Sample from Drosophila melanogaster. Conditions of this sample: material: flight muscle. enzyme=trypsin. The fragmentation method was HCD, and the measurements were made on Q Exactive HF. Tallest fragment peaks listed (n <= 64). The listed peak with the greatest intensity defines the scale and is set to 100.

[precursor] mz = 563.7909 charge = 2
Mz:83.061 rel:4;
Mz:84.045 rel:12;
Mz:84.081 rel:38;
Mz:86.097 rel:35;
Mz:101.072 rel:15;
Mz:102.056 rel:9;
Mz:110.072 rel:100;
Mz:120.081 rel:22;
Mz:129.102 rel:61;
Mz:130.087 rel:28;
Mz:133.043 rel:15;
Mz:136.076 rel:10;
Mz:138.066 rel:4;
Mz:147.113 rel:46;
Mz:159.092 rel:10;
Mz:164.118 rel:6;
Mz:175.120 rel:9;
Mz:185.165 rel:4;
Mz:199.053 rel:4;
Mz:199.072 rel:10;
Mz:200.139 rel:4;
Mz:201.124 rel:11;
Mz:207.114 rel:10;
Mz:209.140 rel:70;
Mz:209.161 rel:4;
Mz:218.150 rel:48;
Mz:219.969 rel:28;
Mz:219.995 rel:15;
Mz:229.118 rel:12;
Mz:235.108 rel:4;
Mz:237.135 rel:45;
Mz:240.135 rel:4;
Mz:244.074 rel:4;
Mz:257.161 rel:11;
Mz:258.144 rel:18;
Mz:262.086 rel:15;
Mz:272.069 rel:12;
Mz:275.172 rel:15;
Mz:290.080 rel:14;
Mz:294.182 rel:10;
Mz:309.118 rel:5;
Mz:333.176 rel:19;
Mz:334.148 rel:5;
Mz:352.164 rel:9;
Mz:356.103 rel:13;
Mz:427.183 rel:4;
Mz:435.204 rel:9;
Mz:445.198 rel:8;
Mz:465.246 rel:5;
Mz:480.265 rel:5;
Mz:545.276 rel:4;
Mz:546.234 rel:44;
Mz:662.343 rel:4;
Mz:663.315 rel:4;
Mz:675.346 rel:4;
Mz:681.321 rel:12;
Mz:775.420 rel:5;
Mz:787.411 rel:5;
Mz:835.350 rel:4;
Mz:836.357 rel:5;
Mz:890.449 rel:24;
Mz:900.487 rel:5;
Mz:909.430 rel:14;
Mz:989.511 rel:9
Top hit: HVDLSEIDAK 0.99
Calculated monoisotopic mass: 1125.5666 Da; Source protein: Rhea, isoform B (rhea, Q9VSL8); Protein positions: 295-304; Species: Drosophila melanogaster; Measured neutral mass: 1125.567 Da
Marked peaks: y1 +K = 147.113; y2 +A = 218.150; y3 +D = 333.176; y6 +SEI = 662.343; y7 +L = 775.420; y8 +D = 890.449; y9 +V = 989.511; b2 +HV = 237.135; b3 +D = 352.164; b4 +L = 465.246; b6 +SE = 681.321; b8 +ID = 909.430; y1-H2O = 129.102; y1-NH3 = 130.087; y2-H2O = 200.139; y2-NH3 = 201.124; b3-H2O = 334.148; b6-H2O = 663.315; a2 = 209.140; int DL = 229.118; imm(E-H2O) = 84.045; imm(K-NH3) = 84.081; imm(L/I) = 86.097; imm(E) = 102.056; imm(H) = 110.072